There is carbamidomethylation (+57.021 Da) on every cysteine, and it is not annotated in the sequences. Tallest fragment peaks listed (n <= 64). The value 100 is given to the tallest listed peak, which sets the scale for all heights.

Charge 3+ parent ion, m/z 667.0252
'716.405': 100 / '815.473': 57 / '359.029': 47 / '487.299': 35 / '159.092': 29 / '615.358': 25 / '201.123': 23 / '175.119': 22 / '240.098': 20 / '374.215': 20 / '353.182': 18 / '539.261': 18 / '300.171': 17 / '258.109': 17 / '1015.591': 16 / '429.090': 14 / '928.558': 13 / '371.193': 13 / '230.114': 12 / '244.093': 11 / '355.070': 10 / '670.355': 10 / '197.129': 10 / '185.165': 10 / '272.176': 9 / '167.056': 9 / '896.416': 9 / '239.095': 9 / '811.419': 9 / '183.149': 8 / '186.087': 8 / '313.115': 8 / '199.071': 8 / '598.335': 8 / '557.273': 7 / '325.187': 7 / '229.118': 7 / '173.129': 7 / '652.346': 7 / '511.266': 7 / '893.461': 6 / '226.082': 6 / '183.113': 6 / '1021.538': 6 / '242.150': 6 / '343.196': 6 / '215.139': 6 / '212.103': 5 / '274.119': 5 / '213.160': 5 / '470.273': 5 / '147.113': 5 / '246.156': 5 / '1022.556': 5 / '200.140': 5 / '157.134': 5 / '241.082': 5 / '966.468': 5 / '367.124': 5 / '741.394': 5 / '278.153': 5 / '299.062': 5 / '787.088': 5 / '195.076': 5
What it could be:
* EQLWLANESLVTQLQAR (prob. 0.99)
Modified residues: none
Molecular formula: C88H143N25O28
Monoisotopic mass: 1998.0534 Da
Error: +0.2 ppm
Cleavages seen: 14 of 16
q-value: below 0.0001
Source protein: IQ motif containing GTPase activating protein 2 (iqgap2, A0A8C4IQQ0)
Taxon: Dicentrarchus labrax
Observed mass: 1998.054 Da
Fragment ions: y1 (175.119), y2 (246.156), y3 (374.215), y4 (487.299), y5 (615.358), y6 (716.405), y7 (815.473), y8 (928.558), y9 (1015.591), b2 (258.109), b3 (371.193), b4 (557.273), b5 (670.355), b6 (741.394), y4-NH3 (470.273), y5-NH3 (598.335), b2-H2O (240.098), b2-NH3 (241.082), b3-H2O (353.182), b4-H2O (539.261), b5-H2O (652.346), b8-H2O (966.468), a2 (230.114), a3 (343.196), internal-SL-CO (173.129), internal-SL-H2O (183.113), internal-LV-CO (185.165), internal-AN (186.087), internal-SL (201.123), internal-LV (213.160), internal-NE-H2O (226.082), internal-QL (242.150), internal-NE (244.093), internal-LW-CO (272.176), internal-LW (300.171), imm. W (159.092)

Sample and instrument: Taxon: Dicentrarchus labrax. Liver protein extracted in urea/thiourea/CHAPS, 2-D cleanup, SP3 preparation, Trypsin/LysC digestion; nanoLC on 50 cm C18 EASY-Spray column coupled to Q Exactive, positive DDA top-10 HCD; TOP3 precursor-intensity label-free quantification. Sample conditions: material: liver; time: 85 days of feeding. Cleavage enzyme: trypsin. Acquisition was done on Q Exactive.